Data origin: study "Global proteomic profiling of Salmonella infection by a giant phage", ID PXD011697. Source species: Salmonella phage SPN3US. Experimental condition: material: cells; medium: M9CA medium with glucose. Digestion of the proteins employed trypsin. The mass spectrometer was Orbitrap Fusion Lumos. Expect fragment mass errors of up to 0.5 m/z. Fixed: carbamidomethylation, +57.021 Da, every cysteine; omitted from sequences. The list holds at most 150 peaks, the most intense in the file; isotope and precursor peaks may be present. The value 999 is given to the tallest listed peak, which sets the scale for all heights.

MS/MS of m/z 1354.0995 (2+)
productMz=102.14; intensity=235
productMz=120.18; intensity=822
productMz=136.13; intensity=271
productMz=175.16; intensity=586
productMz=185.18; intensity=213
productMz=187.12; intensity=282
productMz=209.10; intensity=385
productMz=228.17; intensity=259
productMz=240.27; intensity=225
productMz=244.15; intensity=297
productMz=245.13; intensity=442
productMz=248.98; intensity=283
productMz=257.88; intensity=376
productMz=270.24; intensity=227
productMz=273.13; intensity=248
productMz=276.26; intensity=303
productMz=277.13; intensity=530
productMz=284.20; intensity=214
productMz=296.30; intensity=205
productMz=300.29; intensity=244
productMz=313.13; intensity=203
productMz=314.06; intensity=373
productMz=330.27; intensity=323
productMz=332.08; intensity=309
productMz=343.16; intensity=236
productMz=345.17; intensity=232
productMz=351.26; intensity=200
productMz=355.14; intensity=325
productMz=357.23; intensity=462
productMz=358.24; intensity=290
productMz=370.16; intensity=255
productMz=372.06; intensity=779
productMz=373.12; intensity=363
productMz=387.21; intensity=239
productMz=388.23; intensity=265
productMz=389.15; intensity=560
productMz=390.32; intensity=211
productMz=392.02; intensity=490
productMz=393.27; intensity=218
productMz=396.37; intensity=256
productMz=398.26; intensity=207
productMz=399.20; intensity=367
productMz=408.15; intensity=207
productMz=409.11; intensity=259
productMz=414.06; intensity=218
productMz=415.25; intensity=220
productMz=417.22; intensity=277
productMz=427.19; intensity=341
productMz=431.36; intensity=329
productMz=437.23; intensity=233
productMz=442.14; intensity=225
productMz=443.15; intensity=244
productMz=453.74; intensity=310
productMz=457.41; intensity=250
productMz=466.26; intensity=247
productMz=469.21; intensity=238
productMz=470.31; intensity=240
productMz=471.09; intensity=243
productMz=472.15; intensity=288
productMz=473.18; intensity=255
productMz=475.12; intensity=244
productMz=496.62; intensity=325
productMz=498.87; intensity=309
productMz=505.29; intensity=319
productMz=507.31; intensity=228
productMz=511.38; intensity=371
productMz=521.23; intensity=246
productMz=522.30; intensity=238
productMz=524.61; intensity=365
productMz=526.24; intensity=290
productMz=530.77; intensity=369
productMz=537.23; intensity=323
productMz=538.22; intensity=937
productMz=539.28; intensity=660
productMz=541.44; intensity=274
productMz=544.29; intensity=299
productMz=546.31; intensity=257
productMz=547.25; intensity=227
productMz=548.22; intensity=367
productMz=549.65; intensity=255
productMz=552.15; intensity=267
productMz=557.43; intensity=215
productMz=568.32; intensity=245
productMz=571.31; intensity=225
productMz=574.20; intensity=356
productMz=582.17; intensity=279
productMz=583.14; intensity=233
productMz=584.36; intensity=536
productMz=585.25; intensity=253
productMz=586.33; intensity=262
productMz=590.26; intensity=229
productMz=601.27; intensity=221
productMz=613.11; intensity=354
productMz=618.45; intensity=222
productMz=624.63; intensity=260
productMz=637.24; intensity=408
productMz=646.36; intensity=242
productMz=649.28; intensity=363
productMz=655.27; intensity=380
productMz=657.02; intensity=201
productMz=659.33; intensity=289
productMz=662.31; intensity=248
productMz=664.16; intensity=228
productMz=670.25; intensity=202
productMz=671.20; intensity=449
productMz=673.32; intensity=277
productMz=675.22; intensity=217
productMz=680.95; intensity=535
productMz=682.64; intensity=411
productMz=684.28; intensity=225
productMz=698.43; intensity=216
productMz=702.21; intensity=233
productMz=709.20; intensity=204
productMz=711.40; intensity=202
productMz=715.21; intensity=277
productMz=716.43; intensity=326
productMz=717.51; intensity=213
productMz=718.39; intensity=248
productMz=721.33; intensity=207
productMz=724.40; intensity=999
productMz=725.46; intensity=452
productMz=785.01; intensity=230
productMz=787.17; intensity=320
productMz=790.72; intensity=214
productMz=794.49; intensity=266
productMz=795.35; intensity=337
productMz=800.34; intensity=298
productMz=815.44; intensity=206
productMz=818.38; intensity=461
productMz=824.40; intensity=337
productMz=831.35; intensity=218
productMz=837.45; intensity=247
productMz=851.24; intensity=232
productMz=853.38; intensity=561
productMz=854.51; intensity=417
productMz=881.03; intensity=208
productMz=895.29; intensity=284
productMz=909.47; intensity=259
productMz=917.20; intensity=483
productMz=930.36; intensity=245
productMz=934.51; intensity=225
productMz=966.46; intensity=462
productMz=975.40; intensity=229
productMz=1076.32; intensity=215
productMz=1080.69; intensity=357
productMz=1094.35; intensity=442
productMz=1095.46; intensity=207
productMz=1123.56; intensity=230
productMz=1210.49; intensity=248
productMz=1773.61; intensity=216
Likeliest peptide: FEDESLN(+0.98)VGDYVEDQIESVTFDR (low, 40%); FEDESLNVGDYVEDQ(+0.98)IESVTFDR (low, 40%); FEDESLNVGDYVEDQIESVTFDR via the M+1 peak (very low, 5%)
Labelled peaks under the best match:
136.13	imm Y
175.16	y1
248.98	a2
273.13	y2-NH3
277.13	b2
392.02	b3
437.23	y3
521.23	b4
538.22	y4
590.26	b5-H2O
637.24	y5
721.33	b6
724.40	y6
725.46	y6 13C
818.38	b7-H2O
853.38	y7
966.46	y8
975.40	b9-NH3
1094.35	y9 or y19 2+